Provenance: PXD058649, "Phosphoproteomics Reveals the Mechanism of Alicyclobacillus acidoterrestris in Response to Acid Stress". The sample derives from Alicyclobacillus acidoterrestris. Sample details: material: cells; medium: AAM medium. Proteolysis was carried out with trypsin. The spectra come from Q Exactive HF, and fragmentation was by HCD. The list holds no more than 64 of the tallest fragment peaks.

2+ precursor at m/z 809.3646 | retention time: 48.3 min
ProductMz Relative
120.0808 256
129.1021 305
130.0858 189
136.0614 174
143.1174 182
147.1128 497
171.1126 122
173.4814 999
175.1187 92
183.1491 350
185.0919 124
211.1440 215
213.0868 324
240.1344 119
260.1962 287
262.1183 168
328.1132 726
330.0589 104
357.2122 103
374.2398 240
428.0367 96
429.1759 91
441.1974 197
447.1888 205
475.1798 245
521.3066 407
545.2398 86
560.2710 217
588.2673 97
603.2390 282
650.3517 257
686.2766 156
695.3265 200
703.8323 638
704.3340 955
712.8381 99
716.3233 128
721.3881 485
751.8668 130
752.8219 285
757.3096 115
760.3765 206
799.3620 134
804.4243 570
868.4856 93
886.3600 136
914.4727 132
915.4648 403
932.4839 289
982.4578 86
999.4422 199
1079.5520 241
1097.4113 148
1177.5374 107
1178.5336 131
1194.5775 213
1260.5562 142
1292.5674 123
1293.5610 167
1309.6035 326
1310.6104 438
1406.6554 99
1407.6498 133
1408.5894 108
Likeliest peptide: LPDDFQT[Phospho]AEFNLK (prob. 99%)
Molecular formula: C70H105N16O26P
Monoisotopic mass: 1616.7124 Da
Mass error: +1.4 ppm
Share of listed intensity explained: 75%
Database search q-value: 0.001
Stretches of unproven order: none
Ions assigned: 704.3340 y12-H3PO4 2+ isotope, 328.1132 PDD internal, 703.8323 y12-H3PO4 2+, 804.4243 y7-H3PO4, 147.1128 y1, 721.3881 y6, 1310.6104 y11-H3PO4 isotope, 521.3066 y4, 183.1491 a2, 1309.6035 y11-H3PO4, 213.0868 PD internal, 129.1021 y1-H2O, 932.4839 y8-H3PO4, 260.1962 y2, 752.8219 y12 2+, 603.2390 PDDFQ internal, 650.3517 y5, 120.0808 Imm-F, 475.1798 PDDF internal, 1079.5520 y9-H3PO4, 374.2398 y3, 560.2710 a5, 211.1440 b2, 1194.5775 y10-H3PO4, 760.3765 precursor-H3PO4 2+, 999.4422 b9-H3PO4, 441.1974 b4, 130.0858 y1-NH3, 262.1183 FN internal, 1293.5610 y10 isotope, 1097.4113 b9, 1260.5562 b11-H3PO4, 799.3620 b7-H3PO4, 1407.6498 y12-H3PO4 isotope, 1178.5336 y9 isotope, 716.3233 b6, 185.0919 PD-CO internal, 1292.5674 y10, 1177.5374 y9, 357.2122 y3-NH3, 1406.6554 y12-H3PO4, 588.2673 b5